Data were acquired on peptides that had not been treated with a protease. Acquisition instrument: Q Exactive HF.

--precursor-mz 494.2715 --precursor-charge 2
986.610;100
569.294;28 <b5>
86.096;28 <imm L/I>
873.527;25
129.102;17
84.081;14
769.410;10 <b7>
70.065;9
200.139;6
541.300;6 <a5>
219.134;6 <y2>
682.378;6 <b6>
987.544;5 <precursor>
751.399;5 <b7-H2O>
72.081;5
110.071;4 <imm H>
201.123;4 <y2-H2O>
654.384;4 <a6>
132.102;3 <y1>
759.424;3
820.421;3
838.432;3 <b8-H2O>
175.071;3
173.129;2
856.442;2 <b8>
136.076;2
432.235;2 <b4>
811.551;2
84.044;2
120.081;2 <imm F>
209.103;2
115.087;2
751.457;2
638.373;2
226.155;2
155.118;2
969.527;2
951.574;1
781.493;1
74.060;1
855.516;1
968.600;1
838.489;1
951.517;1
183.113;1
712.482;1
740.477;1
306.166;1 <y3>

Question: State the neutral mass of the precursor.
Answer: Applying (m/z − 1.00728) × 2 yields 986.528 Da.

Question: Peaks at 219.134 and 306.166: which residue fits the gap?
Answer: The spacing of 87.032 matches serine (S), whose residue mass is 87.032.

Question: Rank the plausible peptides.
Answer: RAFGHISSL
Chance of being right: 99%

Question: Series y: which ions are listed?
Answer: y1, y2 and y3.

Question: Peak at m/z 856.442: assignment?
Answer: m/z 856.442, ion b8, the first 8 residues (RAFGHISS), charge 1+.

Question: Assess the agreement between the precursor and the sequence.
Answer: The m/z should be 494.2722 in theory, so the error is -1.3 ppm.

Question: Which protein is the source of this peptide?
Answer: Zinc finger protein 514 (ZNF514, Q96K75, Homo sapiens), residues 239 to 247.